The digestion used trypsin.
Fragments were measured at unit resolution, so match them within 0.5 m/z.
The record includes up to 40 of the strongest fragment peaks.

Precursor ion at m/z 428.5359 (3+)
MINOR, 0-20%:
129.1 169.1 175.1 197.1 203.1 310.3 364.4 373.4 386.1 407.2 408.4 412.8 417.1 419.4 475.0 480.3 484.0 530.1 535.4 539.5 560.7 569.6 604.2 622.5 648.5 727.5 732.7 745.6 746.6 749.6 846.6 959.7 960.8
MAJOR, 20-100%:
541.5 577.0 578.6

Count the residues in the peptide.
11 residues in total.

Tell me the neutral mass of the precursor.
Computed: 1282.586 Da. Method: (m/z − 1.00728) × 3.

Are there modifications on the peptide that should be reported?
No modifications to list.

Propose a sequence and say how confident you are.
1. MADESKFEQAK (99%)

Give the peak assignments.
129.1 (y1-H2O+), 203.1 (b2+), 419.4 (y7++), 484.0 (y8++), 541.5 (y9++), 569.6 (b10++), 577.0 (y10++)

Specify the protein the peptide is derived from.
UPF0337 protein SAV0840 (SAV0840, Q99VG5), residues 1 to 11.